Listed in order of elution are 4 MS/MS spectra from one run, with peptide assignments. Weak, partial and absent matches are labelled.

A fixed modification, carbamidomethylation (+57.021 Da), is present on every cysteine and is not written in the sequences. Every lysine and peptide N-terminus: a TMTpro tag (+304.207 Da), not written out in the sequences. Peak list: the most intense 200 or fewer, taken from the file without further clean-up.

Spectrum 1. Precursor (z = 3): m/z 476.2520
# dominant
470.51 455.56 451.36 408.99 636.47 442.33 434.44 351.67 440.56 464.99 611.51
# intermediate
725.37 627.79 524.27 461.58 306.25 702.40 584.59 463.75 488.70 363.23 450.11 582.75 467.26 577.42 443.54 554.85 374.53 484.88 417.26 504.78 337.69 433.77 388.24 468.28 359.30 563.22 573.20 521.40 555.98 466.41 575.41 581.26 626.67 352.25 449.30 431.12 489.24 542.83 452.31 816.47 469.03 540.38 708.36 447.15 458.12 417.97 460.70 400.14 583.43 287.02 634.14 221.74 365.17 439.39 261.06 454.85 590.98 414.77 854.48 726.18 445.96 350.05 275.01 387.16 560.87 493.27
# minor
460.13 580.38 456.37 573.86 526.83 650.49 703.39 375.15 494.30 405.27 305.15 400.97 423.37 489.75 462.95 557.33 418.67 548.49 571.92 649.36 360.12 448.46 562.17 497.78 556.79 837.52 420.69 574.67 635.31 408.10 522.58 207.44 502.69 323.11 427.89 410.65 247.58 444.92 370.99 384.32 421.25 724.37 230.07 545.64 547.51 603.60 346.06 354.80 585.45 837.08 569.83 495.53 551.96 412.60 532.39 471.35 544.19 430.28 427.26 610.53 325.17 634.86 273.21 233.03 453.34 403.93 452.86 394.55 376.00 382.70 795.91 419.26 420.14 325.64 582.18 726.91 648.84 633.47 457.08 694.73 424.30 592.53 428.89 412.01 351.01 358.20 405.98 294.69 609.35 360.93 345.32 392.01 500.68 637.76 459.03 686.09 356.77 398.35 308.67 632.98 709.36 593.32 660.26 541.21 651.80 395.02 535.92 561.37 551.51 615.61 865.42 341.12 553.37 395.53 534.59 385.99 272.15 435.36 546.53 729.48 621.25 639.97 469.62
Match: no confident match

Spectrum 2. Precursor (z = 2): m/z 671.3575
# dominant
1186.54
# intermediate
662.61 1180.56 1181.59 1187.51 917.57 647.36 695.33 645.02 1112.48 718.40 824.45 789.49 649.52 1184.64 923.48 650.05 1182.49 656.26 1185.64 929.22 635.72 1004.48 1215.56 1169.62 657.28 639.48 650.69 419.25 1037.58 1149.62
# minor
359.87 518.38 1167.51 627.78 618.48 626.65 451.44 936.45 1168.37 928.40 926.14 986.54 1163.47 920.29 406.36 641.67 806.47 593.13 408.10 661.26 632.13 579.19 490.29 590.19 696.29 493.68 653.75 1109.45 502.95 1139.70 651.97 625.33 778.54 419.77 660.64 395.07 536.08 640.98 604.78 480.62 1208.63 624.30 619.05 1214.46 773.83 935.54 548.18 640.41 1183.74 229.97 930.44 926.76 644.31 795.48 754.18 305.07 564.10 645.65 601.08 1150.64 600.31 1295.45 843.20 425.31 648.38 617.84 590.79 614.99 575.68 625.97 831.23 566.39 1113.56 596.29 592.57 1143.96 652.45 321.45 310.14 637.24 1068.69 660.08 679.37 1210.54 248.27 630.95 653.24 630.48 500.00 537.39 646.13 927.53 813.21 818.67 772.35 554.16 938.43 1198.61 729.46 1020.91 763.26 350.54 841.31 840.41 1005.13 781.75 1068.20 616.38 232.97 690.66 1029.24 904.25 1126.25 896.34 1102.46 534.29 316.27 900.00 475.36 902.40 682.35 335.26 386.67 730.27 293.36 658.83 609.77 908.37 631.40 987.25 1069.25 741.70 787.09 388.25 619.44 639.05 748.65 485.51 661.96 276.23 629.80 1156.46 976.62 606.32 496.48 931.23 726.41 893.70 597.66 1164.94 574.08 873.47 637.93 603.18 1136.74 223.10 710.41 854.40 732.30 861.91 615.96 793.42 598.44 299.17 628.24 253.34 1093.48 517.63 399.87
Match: no reliable match

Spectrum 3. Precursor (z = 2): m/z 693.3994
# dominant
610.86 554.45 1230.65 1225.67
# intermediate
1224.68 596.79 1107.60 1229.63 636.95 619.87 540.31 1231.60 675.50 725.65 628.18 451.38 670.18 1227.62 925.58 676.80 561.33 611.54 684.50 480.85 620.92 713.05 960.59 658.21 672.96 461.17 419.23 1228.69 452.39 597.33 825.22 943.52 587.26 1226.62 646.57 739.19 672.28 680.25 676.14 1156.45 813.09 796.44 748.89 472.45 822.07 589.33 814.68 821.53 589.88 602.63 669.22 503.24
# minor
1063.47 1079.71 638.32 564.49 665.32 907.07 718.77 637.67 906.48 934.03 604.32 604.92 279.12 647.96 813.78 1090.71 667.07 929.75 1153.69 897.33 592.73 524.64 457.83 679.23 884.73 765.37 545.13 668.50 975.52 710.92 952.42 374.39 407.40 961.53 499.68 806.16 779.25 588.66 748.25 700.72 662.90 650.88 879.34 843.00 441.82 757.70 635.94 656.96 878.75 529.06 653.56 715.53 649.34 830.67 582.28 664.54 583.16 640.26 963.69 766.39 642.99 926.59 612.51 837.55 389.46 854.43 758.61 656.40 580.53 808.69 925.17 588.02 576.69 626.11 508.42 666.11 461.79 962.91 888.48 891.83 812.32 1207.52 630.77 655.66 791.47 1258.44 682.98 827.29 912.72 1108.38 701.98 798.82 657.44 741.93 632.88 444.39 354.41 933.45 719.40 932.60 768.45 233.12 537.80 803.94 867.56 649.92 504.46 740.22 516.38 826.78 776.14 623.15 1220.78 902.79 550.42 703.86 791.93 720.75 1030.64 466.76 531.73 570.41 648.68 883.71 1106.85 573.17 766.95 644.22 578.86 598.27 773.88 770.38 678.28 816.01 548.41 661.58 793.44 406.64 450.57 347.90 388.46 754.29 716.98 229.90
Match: unknown

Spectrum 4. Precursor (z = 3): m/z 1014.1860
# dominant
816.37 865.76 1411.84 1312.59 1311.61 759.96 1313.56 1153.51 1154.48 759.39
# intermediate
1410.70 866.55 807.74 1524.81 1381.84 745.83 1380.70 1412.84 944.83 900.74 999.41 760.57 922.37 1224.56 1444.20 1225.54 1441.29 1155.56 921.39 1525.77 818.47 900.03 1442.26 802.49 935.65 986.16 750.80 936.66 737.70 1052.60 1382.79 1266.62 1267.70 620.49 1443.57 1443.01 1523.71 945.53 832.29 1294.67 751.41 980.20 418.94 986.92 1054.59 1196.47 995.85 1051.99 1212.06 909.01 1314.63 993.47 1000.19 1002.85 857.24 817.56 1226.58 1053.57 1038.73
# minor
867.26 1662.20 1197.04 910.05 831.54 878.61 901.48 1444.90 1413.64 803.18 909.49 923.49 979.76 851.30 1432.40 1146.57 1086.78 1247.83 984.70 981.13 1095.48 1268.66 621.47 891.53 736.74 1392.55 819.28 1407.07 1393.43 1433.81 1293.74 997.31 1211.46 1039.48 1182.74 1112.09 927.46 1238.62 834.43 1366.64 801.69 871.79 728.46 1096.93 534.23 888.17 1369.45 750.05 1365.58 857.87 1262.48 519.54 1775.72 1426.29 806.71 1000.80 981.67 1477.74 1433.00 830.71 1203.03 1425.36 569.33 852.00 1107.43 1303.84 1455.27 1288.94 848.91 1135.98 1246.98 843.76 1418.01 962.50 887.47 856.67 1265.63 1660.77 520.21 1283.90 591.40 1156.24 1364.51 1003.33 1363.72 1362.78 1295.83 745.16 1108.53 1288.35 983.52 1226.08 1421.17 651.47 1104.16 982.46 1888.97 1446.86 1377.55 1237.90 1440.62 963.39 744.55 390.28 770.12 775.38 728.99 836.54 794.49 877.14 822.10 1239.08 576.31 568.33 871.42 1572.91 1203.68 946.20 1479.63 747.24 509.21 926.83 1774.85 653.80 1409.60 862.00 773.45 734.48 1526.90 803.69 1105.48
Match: no reliable match

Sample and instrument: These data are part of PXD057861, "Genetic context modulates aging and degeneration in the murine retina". Sampled organism(s): Mus musculus. Proteomics part of a multi-omics study of retinal aging across nine genetically diverse mouse strains (C57BL/6J, 129S1/SvImJ, NZO/HlLtJ, WSB/EiJ, CAST/EiJ, PWK/PhJ, NOD/ShiLtJ, A/J, BALB/cJ) at 4, 12 and 18+ months in both sexes. Retinal samples were randomized into TMTpro 16-plex multiplexes with a pooled carrier channel, so each run mixes strains and ages. Half retinas extracted in methanol:acetonitrile:water, protein pellets resolubilized, reduced, alkylated, trypsin digested, C18 cleaned, TMTpro 16-plex labelled with pooled carrier; nanoLC 180 min on Orbitrap Eclipse with FAIMS, SPS MS3 real-time search, positive mode. Recorded for this sample: material: retina; mixed conditions: nine mouse strains at 4, 12 and 18 months, both sexes, plus pooled carrier channel. For digestion, trypsin was used. Data were collected with CID fragmentation on Orbitrap Eclipse. Fragment masses are of low resolution, good to about 0.5 m/z.